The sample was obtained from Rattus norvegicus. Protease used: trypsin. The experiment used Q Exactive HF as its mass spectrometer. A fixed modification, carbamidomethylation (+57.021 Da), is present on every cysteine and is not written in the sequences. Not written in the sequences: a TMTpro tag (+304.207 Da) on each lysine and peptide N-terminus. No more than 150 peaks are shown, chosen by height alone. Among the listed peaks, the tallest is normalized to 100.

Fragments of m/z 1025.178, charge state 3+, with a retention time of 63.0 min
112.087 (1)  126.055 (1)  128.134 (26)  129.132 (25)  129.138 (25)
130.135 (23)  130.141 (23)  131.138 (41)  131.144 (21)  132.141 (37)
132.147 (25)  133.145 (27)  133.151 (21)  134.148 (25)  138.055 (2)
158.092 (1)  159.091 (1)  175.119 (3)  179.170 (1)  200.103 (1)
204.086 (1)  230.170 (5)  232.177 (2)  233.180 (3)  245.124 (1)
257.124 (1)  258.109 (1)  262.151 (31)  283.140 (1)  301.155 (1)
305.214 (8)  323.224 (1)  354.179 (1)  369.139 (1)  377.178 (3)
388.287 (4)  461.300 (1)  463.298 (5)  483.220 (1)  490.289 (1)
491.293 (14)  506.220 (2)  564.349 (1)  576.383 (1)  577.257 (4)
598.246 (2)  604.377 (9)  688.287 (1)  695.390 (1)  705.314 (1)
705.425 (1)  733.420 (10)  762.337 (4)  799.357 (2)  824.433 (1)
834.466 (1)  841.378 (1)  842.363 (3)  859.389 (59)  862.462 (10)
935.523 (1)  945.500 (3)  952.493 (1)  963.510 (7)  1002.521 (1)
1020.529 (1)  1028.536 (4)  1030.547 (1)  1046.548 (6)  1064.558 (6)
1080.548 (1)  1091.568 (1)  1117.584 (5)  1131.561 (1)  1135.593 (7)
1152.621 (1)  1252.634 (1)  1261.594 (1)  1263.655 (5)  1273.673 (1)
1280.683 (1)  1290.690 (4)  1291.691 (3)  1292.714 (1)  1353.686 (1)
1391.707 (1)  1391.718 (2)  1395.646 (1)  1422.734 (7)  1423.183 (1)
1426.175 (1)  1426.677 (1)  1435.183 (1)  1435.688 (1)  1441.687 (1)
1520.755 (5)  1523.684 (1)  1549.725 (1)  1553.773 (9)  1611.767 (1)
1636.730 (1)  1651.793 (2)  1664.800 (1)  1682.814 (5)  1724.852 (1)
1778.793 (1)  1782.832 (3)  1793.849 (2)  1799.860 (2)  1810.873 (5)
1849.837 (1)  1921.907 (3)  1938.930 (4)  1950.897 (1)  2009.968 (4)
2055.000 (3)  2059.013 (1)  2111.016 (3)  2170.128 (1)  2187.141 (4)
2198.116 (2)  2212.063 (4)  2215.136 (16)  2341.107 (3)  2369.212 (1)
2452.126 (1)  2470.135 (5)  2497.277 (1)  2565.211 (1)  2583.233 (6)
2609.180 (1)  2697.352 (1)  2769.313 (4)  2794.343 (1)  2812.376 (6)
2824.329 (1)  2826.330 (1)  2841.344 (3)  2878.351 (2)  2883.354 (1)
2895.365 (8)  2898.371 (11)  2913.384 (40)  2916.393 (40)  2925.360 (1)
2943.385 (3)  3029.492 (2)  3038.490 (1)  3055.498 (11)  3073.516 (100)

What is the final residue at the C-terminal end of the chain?
Arginine [R].

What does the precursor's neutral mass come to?
First m/z − 1.00728, then × 3: 3072.512 Da.

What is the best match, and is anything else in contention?
WIEETTAQQEMMKPGQAEDSR 0.99

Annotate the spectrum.
175.119	y(1)
262.151	y(2)
377.178	y(3)
506.220	y(4)
577.257	y(5)
705.314	y(6)
762.337	y(7)
859.389	y(8)
1422.734	y(10)
1553.773	y(11)
1682.814	y(12)
1810.873	y(13)
1938.930	y(14)
2009.968	y(15)
2111.016	y(16)
2212.063	y(17)
2341.107	y(18)
2470.135	y(19)
2583.233	y(20)
491.293	b(1)
604.377	b(2)
733.420	b(3)
862.462	b(4)
963.510	b(5)
1064.558	b(6)
1135.593	b(7)
1263.655	b(8)
1391.718	b(9)
1520.755	b(10)
1651.793	b(11)
1782.832	b(12)
2215.136	b(13)
2369.212	b(15)
2497.277	b(16)
2697.352	b(18)
2812.376	b(19)
158.092	y(1)-NH3
245.124	y(2)-NH3
688.287	y(6)-NH3
841.378	y(8)-H2O
842.363	y(8)-NH3
1273.673	y(9)-H2O
1664.800	y(12)-H2O
1793.849	y(13)-NH3
1921.907	y(14)-NH3
2452.126	y(19)-H2O
2565.211	y(20)-H2O
945.500	b(5)-H2O
1046.548	b(6)-H2O
1117.584	b(7)-H2O
2198.116	b(13)-NH3
2794.343	b(19)-H2O
1441.687	b(20)-NH3(2+)
463.298	a(1)
576.383	a(2)
705.425	a(3)
834.466	a(4)
2187.141	a(13)
3073.516	precursor
200.103	int AQ
257.124	int QQ
258.109	int QE
283.140	int PGQ
354.179	int PGQA
483.220	int PGQAE
564.349	int MK
598.246	int PGQAED
695.390	int MMK
824.433	int EMMK
112.087	imm. R-NH3
159.091	imm. W
305.214	tag ion
128.134	tag reporter
129.132	tag reporter
129.138	tag reporter
130.135	tag reporter
130.141	tag reporter
131.138	tag reporter
131.144	tag reporter
132.141	tag reporter
132.147	tag reporter
133.145	tag reporter
133.151	tag reporter
134.148	tag reporter

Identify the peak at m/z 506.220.
The peak at m/z 506.220 is the ion y(4), which here means the last 4 residues (EDSR), charge 1+.

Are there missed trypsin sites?
No.